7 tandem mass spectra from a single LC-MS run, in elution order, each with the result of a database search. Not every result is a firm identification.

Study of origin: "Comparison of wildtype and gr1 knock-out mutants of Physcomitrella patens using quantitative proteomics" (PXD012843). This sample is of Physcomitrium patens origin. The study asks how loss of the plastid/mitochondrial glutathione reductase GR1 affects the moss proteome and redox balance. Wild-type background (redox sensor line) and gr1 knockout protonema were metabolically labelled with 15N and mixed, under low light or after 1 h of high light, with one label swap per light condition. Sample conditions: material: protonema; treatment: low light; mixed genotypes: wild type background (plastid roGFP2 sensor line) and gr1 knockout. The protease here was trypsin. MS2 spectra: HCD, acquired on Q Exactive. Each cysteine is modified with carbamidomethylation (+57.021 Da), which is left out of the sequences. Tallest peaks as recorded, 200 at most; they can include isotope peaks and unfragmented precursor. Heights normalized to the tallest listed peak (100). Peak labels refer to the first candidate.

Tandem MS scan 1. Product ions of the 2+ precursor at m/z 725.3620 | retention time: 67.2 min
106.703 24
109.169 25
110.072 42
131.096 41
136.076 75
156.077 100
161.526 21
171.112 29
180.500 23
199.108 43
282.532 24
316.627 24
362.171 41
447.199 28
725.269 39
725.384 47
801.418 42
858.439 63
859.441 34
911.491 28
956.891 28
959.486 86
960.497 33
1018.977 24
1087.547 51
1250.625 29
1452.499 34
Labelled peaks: y8 at 801.42, y9 +G at 858.44, y10 +T at 959.49, y11 +Q at 1087.55, y12 +Y at 1250.63, b2 +TP at 199.11, b3 +Y at 362.17, a2 at 171.11, immonium Y at 136.08, y9 iso1 at 859.44, y10 iso1 at 960.50
Plausible peptides: {"TPYQTGPTSGGINR selected as M+1": 0.90}

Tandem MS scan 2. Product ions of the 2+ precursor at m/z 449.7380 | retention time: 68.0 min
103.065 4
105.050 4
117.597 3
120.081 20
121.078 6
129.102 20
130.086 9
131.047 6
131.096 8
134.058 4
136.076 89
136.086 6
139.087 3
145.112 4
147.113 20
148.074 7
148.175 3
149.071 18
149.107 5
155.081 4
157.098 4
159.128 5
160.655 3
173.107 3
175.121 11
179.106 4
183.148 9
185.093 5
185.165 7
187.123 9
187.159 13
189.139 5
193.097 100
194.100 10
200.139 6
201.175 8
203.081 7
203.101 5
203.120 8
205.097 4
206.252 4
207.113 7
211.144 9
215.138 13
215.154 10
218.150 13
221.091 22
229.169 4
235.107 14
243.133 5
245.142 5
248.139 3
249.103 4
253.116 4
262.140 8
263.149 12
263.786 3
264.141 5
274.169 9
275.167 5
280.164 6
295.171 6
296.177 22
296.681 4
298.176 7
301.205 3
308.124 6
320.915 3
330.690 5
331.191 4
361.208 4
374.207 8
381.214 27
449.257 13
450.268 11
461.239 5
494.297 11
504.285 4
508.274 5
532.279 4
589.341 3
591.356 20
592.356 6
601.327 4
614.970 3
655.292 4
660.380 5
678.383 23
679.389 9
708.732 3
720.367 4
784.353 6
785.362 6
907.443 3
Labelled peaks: y1 +K at 147.11, y2 +A at 218.15, y3 +Y at 381.21, y4 +I at 494.30, y5 +P at 591.36, y5²⁺ at 296.18, y6 +S at 678.38, b2 +GY at 221.09, b3 +S at 308.12, y1-H2O at 129.10, y1-NH3 at 130.09, y2-H2O at 200.14, y6-H2O²⁺ at 330.69, b2-H2O at 203.08, a2 at 193.10, int SP-CO at 157.10, int PI-CO at 183.15, int SP at 185.09, int YA-CO at 207.11, int PI at 211.14, int YA at 235.11, int SPI-H2O at 280.16, int SPI at 298.18, int PIY at 374.21, int YSPI at 461.24, immonium Y at 136.08, a2 iso1 at 194.10, y5²⁺ iso1 at 296.68, y6-H2O²⁺ iso1 at 331.19, y5 iso1 at 592.36, y6 iso1 at 679.39
Plausible peptides: {"GYSPIYAK": 0.99}

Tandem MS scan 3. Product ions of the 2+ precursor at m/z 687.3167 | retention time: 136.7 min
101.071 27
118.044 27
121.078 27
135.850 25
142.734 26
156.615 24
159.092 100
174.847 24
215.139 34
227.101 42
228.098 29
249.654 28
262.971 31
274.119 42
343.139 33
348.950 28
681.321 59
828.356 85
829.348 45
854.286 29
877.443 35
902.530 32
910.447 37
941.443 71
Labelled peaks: y5 at 681.32, y6 +M[Oxidation] at 828.36, y7 +L at 941.44, y7-CH4SO at 877.44, b3-H2O at 228.10, immonium W at 159.09
Plausible peptides: {"ASSWLM[Oxidation]DDLYR selected as M+1": 0.90}

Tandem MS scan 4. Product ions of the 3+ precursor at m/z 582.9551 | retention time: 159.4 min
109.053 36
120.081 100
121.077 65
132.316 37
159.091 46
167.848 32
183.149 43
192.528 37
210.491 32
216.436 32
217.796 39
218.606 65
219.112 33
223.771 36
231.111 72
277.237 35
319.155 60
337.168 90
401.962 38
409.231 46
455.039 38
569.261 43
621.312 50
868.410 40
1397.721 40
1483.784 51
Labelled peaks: y3 +PHR at 409.23, y4 +C at 569.26, y6 +WL at 868.41, y9²⁺ +YPI at 621.31, immonium F at 120.08, immonium W at 159.09
Plausible peptides: {"EFEVYPIWLCPHR selected as M+1": 0.85, "anything else": 0.15}

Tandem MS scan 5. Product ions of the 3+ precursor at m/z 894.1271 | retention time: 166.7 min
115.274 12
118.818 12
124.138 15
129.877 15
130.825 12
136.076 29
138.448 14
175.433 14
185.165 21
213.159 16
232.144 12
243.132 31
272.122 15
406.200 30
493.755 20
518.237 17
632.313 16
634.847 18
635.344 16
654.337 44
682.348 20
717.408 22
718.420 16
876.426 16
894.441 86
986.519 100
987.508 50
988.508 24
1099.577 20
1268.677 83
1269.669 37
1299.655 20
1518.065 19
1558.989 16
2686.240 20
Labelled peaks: y2 +GR at 232.14, y6 at 717.41, y9 +PGD at 986.52, y9²⁺ at 493.76, y10 +L at 1099.58, y12 +AE at 1299.66, b6 at 654.34, b14-NH3²⁺ at 682.35, int AAE at 272.12
Plausible peptides: {"HLGQFAPLGGETTAAELPGDWVSIGR selected as M+1": 0.60, "anything else": 0.40}

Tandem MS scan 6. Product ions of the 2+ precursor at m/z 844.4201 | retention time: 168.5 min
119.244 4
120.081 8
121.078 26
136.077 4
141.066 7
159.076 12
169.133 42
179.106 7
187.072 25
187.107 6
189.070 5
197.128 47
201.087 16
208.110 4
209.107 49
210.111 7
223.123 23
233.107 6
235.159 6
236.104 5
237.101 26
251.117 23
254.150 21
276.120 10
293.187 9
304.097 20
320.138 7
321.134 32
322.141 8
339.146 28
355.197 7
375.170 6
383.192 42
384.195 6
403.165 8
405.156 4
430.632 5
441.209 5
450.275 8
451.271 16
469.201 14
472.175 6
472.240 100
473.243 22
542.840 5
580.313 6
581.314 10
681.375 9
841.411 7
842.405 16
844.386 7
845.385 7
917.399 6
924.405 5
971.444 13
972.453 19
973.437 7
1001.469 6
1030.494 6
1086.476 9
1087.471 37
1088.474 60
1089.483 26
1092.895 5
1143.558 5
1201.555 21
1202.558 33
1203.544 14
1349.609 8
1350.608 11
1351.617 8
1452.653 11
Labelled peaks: y3 +GEA at 276.12, y5 +PV at 472.24, b2 +GM at 189.07, b3 +D at 304.10, b4 +V at 403.17, b10 at 917.40, b11 +L at 1030.49, y2-H2O at 201.09, a4 at 375.17, y5 iso1 at 473.24
Plausible peptides: {"GMDVVDTGAALSVPVGEA": 0.70, "anything else": 0.30}

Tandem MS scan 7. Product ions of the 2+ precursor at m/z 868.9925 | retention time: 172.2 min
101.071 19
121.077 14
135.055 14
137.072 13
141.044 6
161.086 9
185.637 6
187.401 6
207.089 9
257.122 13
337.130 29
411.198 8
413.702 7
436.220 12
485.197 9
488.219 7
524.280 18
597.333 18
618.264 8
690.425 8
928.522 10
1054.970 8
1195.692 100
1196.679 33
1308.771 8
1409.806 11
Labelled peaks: y5 at 597.33, y8 +FLA at 928.52, y11 +PAV at 1195.69, y12 +L at 1308.77, y13 +T at 1409.81, b3 +GAQ at 257.12, b5-H2O at 411.20, b6-H2O at 524.28, a2 at 101.07
Plausible peptides: {"GAQATLPAVFLAPIRPD": 0.90}